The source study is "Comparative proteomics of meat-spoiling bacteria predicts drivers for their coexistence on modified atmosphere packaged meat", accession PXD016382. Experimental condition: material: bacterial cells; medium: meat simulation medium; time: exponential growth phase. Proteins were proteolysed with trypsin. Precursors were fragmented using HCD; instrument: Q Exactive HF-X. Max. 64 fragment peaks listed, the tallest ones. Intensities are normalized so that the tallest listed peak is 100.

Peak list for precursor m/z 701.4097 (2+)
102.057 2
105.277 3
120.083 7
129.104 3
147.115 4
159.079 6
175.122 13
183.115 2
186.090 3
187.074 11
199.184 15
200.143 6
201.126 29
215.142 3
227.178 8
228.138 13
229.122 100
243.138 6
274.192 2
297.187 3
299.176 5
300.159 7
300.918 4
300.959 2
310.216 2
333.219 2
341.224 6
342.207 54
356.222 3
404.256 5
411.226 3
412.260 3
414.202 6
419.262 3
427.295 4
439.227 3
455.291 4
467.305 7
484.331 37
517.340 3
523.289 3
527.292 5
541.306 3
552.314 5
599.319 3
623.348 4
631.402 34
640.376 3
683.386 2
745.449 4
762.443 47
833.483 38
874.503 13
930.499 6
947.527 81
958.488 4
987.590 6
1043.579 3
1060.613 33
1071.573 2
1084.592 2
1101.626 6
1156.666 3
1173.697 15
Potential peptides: {"VELLNAMFPLVR": "very strong"}
Mods: none; Formula: C65H108N16O16S; Error: +14.2 ppm; Intensity explained: 83%; Bonds covered: 9 of 11; Order not fixed by the main ion series: V1-E2, P9-L10
Peaks accounted for: [(102.057, "imm(E)"), (120.083, "imm(F)"), (175.122, "y1"), (186.090, "int. NA"), (199.184, "int. LL-28"), (200.143, "int. LN-28"), (201.126, "a2"), (215.142, "int. EL-28"), (227.178, "int. LL"), (228.138, "int. LN"), (229.122, "b2"), (243.138, "int. EL"), (274.192, "y2"), (299.176, "int. LNA"), (310.216, "int. PLV"), (341.224, "int. LLN"), (342.207, "b3"), (356.222, "int. ELL"), (412.260, "int. LLNA"), (427.295, "a4"), (455.291, "b4"), (467.305, "y4-17"), (484.331, "y4"), (552.314, "b5-17"), (623.348, "b6-17"), (631.402, "y5"), (640.376, "b6"), (762.443, "y6"), (833.483, "y7"), (930.499, "y8-17"), (947.527, "y8"), (1043.579, "y9-17"), (1060.613, "y9"), (1156.666, "y10-17"), (1173.697, "y10")]